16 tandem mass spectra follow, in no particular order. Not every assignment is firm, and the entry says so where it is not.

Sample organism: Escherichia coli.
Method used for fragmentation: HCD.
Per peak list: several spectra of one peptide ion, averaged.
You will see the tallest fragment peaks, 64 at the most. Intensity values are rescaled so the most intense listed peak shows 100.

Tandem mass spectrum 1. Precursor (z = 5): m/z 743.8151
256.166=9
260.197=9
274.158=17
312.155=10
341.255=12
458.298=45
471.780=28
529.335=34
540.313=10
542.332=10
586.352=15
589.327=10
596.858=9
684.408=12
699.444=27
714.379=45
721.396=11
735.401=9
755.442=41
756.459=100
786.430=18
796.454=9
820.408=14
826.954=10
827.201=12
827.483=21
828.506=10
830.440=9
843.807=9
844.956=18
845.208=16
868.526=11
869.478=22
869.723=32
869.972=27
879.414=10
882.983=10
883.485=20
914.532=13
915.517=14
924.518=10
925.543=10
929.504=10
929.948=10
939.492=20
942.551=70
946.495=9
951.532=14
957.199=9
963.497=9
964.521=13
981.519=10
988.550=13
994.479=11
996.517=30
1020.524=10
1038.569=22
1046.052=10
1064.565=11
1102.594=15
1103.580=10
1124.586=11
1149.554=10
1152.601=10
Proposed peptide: SGIGKVAAALGATLLLEHC(+57.02)KPDVIIN(+0.98)TGSAGGLAPTLK
Estimated confidence: probable, 90%
Peaks accounted for:
mz,ion
260.197,y2
458.298,y4
529.335,y5
699.444,y7
756.459,y8
827.483,y9
914.532,y10
542.332,b6
684.408,b8
755.442,b9
868.526,b10
925.543,b11
915.517,b27^3+
1152.601,b36^3+
256.166,y5-H2O^2+
540.313,b13-H2O^2+
596.858,b14-H2O^2+
312.155,PDV internal

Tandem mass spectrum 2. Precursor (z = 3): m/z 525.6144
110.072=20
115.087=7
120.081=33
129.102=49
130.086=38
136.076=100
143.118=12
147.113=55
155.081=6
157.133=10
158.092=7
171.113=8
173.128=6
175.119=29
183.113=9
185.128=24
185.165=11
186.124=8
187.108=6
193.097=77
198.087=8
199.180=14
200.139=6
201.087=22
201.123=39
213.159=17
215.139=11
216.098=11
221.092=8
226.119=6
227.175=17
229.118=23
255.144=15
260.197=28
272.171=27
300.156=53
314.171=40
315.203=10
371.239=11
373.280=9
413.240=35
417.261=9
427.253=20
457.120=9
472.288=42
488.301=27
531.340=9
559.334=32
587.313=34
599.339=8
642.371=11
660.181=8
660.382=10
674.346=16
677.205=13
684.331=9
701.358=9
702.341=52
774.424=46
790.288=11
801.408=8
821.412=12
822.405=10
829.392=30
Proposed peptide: RFIAATNVN(+0.98)DTVPR
Estimated confidence: secure, 99%
Peaks accounted for:
mz,ion
175.119,y1
272.171,y2
371.239,y3
186.124,y3^2+
472.288,y4
587.313,y5
702.341,y6
801.408,y7
417.261,b3
488.301,b4
559.334,b5
660.382,b6
774.424,b7
158.092,y1-NH3
255.144,y2-NH3
684.331,y6-H2O
701.358,y13-NH3^2+
642.371,b6-H2O
531.340,a5
120.081,immonium F

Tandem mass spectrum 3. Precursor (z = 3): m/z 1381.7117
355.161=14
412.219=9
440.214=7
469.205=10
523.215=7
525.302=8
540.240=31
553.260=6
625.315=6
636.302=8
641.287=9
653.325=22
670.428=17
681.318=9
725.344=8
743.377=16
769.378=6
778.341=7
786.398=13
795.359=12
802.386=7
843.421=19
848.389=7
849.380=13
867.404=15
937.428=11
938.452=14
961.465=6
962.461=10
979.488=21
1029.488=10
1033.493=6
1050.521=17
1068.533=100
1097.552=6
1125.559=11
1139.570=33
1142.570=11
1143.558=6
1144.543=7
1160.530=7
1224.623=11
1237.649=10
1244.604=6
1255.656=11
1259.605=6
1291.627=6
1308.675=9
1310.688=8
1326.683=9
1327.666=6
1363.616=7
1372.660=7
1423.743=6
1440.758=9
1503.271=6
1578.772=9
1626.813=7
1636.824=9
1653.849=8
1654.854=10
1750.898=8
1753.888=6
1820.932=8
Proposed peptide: SALGTLNEQDLLALNNALSKPVSTNPENVAPQTPEQNAIA
Estimated confidence: uncertain, 60%
Close rivals: something unlisted [uncertain, 40%]
Peaks accounted for:
mz,ion
843.421,y8
1068.533,y10
1139.570,y11
1578.772,y15
786.398,b8
1029.488,b10
1142.570,b11
1255.656,b12
1326.683,b13
725.344,y7-NH3
1050.521,y10-H2O
412.219,b5-H2O
525.302,b6-H2O
769.378,b8-NH3
1237.649,b12-H2O
1308.675,b13-H2O
355.161,PEQ internal
440.214,PENV internal
469.205,PEQN internal
540.240,PEQNA internal
553.260,PQTPE internal
653.325,PEQNAI internal
681.318,PQTPEQ internal
1143.558,b11 isotope
1144.543,b11 2nd isotope
1327.666,b13 isotope

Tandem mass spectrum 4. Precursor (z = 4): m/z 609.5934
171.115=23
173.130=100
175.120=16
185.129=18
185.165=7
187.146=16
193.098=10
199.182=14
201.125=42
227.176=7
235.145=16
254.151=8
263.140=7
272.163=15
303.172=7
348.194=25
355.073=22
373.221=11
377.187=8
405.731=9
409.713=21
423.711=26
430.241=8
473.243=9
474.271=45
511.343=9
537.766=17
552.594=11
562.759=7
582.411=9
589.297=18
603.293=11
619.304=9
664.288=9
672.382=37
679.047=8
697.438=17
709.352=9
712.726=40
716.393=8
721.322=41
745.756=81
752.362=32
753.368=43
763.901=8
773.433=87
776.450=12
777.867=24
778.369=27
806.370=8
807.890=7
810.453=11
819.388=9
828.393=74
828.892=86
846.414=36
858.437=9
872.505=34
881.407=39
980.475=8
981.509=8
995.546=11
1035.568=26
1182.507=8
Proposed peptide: SLVTGDRVVWRPGKPAAEGVNVK
Estimated confidence: uncertain, 60%
Close rivals: something unlisted [uncertain, 40%]
Peaks accounted for:
mz,ion
716.393,y7
679.047,y19^3+
712.726,y20^3+
745.756,y21^3+
201.125,b2
776.450,b14^2+
995.546,y10-NH3
810.453,b8-H2O
405.731,b8-H2O^2+
173.130,a2

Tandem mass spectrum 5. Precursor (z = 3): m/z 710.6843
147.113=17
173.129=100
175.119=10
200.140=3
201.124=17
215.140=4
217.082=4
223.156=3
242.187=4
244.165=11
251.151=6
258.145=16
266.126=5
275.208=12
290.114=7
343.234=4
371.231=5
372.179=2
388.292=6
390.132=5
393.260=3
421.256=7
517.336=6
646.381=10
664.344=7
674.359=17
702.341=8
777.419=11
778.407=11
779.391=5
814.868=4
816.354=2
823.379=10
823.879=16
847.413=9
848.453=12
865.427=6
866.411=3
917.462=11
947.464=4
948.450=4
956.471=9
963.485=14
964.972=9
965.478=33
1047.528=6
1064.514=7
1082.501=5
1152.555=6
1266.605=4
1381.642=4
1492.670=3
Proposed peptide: SIGLIHQDN(+0.98)STDAMEEIKK
Estimated confidence: secure, 99%
Peaks accounted for:
mz,ion
147.113,y1
275.208,y2
388.292,y3
517.336,y4
646.381,y5
777.419,y6
848.453,y7
963.485,y8
1266.605,y11
823.879,y14^2+
965.478,y17^2+
201.124,b2
258.145,b3
371.231,b4
1492.670,y13-NH3
814.868,y14-H2O^2+
956.471,y17-H2O^2+
173.129,a2
343.234,a4
217.082,TD internal
223.156,IH-CO internal
242.187,IK internal
251.151,IH internal
266.126,HQ internal
372.179,EEI internal
390.132,MEE internal
421.256,GLIH internal

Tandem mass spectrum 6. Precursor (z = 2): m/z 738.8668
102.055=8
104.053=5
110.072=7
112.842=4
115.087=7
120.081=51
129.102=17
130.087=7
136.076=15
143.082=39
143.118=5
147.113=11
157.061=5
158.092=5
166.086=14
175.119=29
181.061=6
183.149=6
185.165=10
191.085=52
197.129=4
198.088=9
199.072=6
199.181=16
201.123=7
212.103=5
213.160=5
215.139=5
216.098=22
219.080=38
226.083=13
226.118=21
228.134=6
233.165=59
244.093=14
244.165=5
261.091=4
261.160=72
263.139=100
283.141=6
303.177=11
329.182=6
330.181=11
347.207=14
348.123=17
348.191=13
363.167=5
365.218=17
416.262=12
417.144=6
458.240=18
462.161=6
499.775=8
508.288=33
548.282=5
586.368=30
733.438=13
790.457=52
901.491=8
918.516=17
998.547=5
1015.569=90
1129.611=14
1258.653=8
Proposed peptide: SMENPQGFGLLQR
Estimated confidence: secure, 99%
Peaks accounted for:
mz,ion
175.119,y1
303.177,y2
416.262,y3
586.368,y5
733.438,y6
790.457,y7
918.516,y8
1015.569,y9
508.288,y9^2+
1129.611,y10
1258.653,y11
219.080,b2
348.123,b3
462.161,b4
158.092,y1-NH3
901.491,y8-NH3
998.547,y9-NH3
499.775,y9-NH3^2+
191.085,a2
212.103,NP internal
216.098,EN-CO internal
226.083,EN-H2O internal
226.118,PQ internal
244.093,EN internal
261.091,ME internal
283.141,PQG internal
102.055,immonium E
104.053,immonium M
120.081,immonium F

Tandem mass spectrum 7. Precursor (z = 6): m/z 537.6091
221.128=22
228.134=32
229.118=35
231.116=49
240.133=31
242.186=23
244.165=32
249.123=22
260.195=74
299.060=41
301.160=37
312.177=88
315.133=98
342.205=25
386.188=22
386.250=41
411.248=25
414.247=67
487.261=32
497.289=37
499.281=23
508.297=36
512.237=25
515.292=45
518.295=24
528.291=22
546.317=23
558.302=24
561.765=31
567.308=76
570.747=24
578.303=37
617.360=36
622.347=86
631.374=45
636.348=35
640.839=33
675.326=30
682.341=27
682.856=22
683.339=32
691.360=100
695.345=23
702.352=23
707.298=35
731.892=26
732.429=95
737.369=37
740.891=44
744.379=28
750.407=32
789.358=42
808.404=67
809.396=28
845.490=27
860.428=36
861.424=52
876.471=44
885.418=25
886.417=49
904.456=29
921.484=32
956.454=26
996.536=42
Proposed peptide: RGSLTC(+57.02)N(+0.98)LTIHGVQGHVAYPHLADNPVHR
Estimated confidence: favoured, 80%
Close rivals: RGSLTC(+57.02)NLTIHGVQ(+0.98)GHVAYPHLADNPVHR [outside chance, 10%]
Peaks accounted for for the first candidate:
mz,ion
312.177,y2
411.248,y3
508.297,y4
622.347,y5
737.369,y6
808.404,y7
921.484,y8
578.303,y10^2+
695.345,y12^2+
301.160,b3
414.247,b4
515.292,b5
675.326,b6
904.456,y8-NH3
497.289,b5-H2O
885.418,b8-H2O
886.417,b8-NH3
386.250,a4
809.396,y7 isotope

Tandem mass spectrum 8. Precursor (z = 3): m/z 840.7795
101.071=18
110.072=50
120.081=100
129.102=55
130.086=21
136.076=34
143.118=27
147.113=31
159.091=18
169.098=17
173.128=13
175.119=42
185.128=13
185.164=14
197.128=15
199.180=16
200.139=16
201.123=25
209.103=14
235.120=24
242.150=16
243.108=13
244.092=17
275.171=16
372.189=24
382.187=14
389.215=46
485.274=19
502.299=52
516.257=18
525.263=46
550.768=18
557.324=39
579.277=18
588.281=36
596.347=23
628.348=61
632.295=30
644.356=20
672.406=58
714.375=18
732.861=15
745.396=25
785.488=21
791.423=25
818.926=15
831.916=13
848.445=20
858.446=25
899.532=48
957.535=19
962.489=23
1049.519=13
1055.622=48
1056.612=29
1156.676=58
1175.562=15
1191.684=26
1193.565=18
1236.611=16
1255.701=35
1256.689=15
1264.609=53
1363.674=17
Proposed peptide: RGLMVSFGNSSGAVTGVN(+0.98)LGILNQK
Estimated confidence: secure, 98%
Peaks accounted for:
mz,ion
147.113,y1
275.171,y2
389.215,y3
502.299,y4
672.406,y6
785.488,y7
1056.612,y10
557.324,b5
644.356,b6
791.423,b7
848.445,b8
962.489,b9
1049.519,b10
525.263,b10^2+
1193.565,b12
1264.609,b13
1363.674,b14
732.861,b15^2+
129.102,y1-H2O
130.086,y1-NH3
372.189,y3-NH3
485.274,y4-NH3
516.257,b10-H2O^2+
1175.562,b12-H2O
588.281,b12-H2O^2+
1236.611,a13
173.128,VT-CO internal
201.123,VT internal
243.108,NQ internal
101.071,immonium Q
120.081,immonium F

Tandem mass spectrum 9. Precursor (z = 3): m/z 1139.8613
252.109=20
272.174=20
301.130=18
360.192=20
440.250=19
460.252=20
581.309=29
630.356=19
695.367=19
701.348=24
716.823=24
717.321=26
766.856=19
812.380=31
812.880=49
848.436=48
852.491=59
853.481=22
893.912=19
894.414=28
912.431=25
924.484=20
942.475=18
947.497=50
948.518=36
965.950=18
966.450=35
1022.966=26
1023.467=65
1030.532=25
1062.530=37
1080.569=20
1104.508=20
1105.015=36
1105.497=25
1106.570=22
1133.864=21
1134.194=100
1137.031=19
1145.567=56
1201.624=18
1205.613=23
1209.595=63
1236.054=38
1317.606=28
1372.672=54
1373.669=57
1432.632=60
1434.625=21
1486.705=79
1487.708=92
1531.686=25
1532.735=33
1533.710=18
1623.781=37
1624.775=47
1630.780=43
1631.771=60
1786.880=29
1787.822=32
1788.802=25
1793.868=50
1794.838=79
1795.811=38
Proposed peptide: RYPEVNASIDGDDVVYHN(+0.98)YFDVSMAVSTPR
Estimated confidence: secure, 99%
Peaks accounted for:
mz,ion
272.174,y2
460.252,y4
630.356,y6
848.436,y8
947.497,y9
1062.530,y10
1209.595,y11
1372.672,y12
1487.708,y13
1624.775,y14
812.880,y14^2+
1787.822,y15
894.414,y15^2+
1137.031,y20^2+
1030.532,b9
1145.567,b10
1317.606,b12
1432.632,b13
716.823,b13^2+
1531.686,b14
1630.780,b15
1793.868,b16
965.950,b17^2+
1023.467,b18^2+
1105.015,b19^2+
1236.054,b21^2+
1133.864,parent-H2O^3+
1134.194,parent-NH3^3+
301.130,YH internal
717.321,b13^2+ isotope
966.450,b17^2+ isotope
1373.669,y12 isotope
1631.771,b15 isotope
1788.802,y15 isotope

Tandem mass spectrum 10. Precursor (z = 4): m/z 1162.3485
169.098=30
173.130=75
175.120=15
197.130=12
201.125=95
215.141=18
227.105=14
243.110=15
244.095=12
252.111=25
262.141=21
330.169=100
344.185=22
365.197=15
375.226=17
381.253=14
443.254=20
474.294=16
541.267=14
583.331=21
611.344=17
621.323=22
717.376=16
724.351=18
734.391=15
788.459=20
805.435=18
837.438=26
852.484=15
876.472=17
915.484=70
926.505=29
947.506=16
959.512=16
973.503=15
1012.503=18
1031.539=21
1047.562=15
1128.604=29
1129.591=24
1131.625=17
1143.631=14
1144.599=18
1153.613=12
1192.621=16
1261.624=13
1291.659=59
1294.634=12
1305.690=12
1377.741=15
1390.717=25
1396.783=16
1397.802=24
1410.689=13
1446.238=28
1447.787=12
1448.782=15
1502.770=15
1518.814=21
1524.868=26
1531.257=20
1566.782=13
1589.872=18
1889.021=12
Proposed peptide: SLELPAIVGTGSVTSQVKN(+0.98)DDYLILDAVNNQVYVNPTNEVIDK
Estimated confidence: uncertain, 50%
Close rivals: SLELPAIVGTGSVTSQVKNDDYLILDAVN(+0.98)NQVYVNPTNEVIDK [outside chance, 20%]; SLELPAIVGTGSVTSQVKNDDYLILDAVNN(+0.98)QVYVNPTNEVIDK [outside chance, 20%]
Peaks accounted for for the first candidate:
mz,ion
262.141,y2
375.226,y3
474.294,y4
717.376,y6
915.484,y8
1128.604,y10
1291.659,y11
1390.717,y12
1129.591,y20^2+
201.125,b2
330.169,b3
443.254,b4
611.344,b6
1012.503,y9-NH3
173.130,a2
169.098,PA internal
243.110,NQ internal
244.095,NE internal
381.253,PAIV internal
541.267,PTNEV internal

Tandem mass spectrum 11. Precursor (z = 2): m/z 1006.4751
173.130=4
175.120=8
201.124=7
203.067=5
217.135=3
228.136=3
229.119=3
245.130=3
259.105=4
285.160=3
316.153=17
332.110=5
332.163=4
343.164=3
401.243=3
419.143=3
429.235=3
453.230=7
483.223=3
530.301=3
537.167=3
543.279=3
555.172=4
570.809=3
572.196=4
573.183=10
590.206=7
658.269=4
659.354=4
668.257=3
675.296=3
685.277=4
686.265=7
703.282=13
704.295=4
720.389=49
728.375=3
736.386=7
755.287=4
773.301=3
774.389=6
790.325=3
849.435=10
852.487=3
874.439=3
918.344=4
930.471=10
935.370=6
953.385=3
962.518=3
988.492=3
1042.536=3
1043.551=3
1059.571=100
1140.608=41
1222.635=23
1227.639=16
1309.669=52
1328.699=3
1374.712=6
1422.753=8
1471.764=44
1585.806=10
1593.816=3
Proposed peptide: SDESGNISYPIEPGIFMR
Estimated confidence: secure, 99%
Peaks accounted for:
mz,ion
175.120,y1
453.230,y3
720.389,y6
849.435,y7
962.518,y8
1059.571,y9
1222.635,y10
1309.669,y11
1422.753,y12
1593.816,y14
203.067,b2
332.110,b3
419.143,b4
590.206,b6
790.325,b8
953.385,b9
1042.536,y9-NH3
572.196,b6-H2O
573.183,b6-NH3
685.277,b7-H2O
686.265,b7-NH3
773.301,b8-NH3
935.370,b9-H2O
173.130,IS-CO internal
201.124,IS internal
228.136,NI internal
259.105,SGN internal
285.160,GNI internal
1043.551,y9-NH3 isotope

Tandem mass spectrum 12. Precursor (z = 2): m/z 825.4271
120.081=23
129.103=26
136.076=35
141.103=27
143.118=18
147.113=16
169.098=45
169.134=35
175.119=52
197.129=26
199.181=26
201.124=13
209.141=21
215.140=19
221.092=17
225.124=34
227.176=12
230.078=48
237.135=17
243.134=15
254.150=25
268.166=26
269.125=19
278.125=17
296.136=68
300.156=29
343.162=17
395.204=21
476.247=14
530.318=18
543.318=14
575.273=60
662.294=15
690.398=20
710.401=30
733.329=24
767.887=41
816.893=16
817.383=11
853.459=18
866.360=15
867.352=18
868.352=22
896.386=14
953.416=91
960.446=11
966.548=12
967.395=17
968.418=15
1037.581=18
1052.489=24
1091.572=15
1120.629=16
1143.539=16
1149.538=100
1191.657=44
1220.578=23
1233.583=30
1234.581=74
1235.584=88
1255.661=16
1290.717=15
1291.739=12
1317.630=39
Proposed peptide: SAHVAM(+15.99)ALYPLSAFR
Estimated confidence: secure, 99%
Peaks accounted for:
mz,ion
175.119,y1
690.398,y6
853.459,y7
966.548,y8
1037.581,y9
1255.661,y11
296.136,b3
395.204,b4
1120.629,y10-CH4SO
1191.657,y11-CH4SO
1290.717,y12-CH4SO
278.125,b3-H2O
120.081,immonium F
136.076,immonium Y
1291.739,y12-CH4SO isotope

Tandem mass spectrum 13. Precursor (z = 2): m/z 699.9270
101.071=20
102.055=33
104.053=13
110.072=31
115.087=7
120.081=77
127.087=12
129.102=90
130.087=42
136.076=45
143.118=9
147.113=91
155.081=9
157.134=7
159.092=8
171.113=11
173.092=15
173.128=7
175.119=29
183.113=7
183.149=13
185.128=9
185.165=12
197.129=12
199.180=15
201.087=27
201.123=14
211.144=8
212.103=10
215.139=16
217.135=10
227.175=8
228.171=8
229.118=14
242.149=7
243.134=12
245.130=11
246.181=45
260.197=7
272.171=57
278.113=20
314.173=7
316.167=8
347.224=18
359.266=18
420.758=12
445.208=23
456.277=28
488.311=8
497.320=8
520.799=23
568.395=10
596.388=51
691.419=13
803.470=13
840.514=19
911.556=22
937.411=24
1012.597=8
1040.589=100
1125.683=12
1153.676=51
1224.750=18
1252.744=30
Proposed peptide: RIVQVPFAELVK
Estimated confidence: secure, 99%
Peaks accounted for:
mz,ion
147.113,y1
246.181,y2
359.266,y3
488.311,y4
803.470,y7
497.320,b4
596.388,b5
347.224,b6^2+
840.514,b7
420.758,b7^2+
456.277,b8^2+
1040.589,b9
520.799,b9^2+
1153.676,b10
1252.744,b11
129.102,y1-H2O
130.087,y1-NH3
228.171,y2-H2O
568.395,a5
1012.597,a9
1125.683,a10
1224.750,a11
691.419,parent-NH3^2+
173.092,AE-CO internal
197.129,VP internal
201.087,AE internal
215.139,EL-CO internal
217.135,PF-CO internal
243.134,EL internal
245.130,PF internal
314.173,AEL internal
316.167,PFA internal
445.208,PFAE internal
101.071,immonium Q
102.055,immonium E
120.081,immonium F

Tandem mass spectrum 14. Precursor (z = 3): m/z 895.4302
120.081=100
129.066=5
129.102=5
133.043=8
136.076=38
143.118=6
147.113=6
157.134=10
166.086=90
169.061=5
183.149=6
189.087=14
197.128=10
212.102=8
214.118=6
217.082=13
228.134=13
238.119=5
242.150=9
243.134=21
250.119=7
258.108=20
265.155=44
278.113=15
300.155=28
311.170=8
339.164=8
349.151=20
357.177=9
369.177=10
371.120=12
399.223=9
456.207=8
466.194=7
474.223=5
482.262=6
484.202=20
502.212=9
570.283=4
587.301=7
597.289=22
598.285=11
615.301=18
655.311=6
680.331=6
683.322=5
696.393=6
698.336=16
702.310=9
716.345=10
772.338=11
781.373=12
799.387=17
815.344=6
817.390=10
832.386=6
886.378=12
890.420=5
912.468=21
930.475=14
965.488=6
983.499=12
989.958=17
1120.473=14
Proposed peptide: SEN(+0.98)GLLTTIAC(+57.02)GPTGEVNYALEGAVF
Estimated confidence: probable, 90%
Peaks accounted for:
mz,ion
166.086,y1
265.155,y2
983.499,y9
217.082,b2
502.212,b5
615.301,b6
716.345,b7
817.390,b8
930.475,b9
965.488,y9-H2O
371.120,b4-H2O
484.202,b5-H2O
597.289,b6-H2O
598.285,b6-NH3
698.336,b7-H2O
799.387,b8-H2O
912.468,b9-H2O
189.087,a2
474.223,a5
587.301,a6
129.066,GA internal
214.118,VN internal
228.134,GAV internal
243.134,LE internal
250.119,NY-CO internal
258.108,EGA internal
278.113,NY internal
300.155,LEG internal
349.151,NYA internal
357.177,EGAV internal
399.223,N(+0.98)GLL internal
120.081,immonium F
133.043,immonium C(cam)
136.076,immonium Y

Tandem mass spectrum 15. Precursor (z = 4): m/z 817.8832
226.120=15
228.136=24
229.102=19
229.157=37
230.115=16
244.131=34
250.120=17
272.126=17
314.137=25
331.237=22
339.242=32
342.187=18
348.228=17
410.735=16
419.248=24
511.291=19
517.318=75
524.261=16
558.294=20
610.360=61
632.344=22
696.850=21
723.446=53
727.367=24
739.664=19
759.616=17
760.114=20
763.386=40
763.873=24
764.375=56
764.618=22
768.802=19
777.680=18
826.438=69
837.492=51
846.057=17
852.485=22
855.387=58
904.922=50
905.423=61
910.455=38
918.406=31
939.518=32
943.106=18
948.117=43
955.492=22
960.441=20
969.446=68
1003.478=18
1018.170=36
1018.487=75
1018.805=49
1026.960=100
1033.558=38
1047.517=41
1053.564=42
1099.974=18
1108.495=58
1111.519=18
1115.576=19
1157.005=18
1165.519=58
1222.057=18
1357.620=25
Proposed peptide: SEPIKGDVLNYDEVMERMDHFMDWLAK
Estimated confidence: secure, 99%
Peaks accounted for:
mz,ion
331.237,y3
517.318,y4
632.344,y5
763.386,y6
910.455,y7
1047.517,y8
524.261,y8^2+
855.387,y13^2+
904.922,y14^2+
969.446,y15^2+
1026.960,y16^2+
1108.495,y17^2+
1165.519,y18^2+
1222.057,y19^2+
1357.620,y22^2+
948.117,y23^3+
763.873,y25^4+
314.137,b3
727.367,b7
826.438,b8
939.518,b9
1053.564,b10
1111.519,b19^2+
960.441,y15-H2O^2+
1099.974,y17-NH3^2+
1157.005,y18-NH3^2+
228.136,LN internal
272.126,GDV internal
339.242,PIK internal
511.291,PIKGD internal
610.360,PIKGDV internal
905.423,y14^2+ isotope

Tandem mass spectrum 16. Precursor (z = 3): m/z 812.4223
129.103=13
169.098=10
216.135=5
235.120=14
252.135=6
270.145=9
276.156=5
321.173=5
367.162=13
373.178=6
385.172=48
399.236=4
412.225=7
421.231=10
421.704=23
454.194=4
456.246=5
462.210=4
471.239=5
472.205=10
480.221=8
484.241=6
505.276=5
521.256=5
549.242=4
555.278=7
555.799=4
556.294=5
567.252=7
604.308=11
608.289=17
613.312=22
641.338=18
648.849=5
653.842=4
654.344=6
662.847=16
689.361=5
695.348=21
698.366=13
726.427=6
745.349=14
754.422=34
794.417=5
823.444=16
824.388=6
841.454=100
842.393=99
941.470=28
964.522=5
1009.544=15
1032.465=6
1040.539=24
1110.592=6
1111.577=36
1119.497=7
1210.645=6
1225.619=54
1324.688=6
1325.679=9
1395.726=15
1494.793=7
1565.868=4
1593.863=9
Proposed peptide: RLENQLSPATDVAVVPHSSASKE
Estimated confidence: secure, 99%
Peaks accounted for:
mz,ion
276.156,y2
521.256,y5
608.289,y6
745.349,y7
373.178,y7^2+
421.704,y8^2+
941.470,y9
471.239,y9^2+
1040.539,y10
1111.577,y11
556.294,y11^2+
1210.645,y12
1325.679,y13
399.236,b3
641.338,b5
321.173,b5^2+
754.422,b6
841.454,b7
421.231,b7^2+
1009.544,b9
505.276,b9^2+
1110.592,b10
555.799,b10^2+
1225.619,b11
613.312,b11^2+
1324.688,b12
662.847,b12^2+
1395.726,b13
698.366,b13^2+
1494.793,b14
1593.863,b15
824.388,y8-H2O
823.444,b7-H2O
412.225,b7-H2O^2+
604.308,b11-H2O^2+
653.842,b12-H2O^2+
689.361,b13-H2O^2+
726.427,a6
1565.868,a15
169.098,PA internal
216.135,SK internal
235.120,PH internal
252.135,PAT-H2O internal
270.145,PAT internal
385.172,PATD internal
480.221,PHSSA internal
484.241,PATDV internal
555.278,PATDVA internal
567.252,PHSSAS internal
654.344,b12-H2O^2+ isotope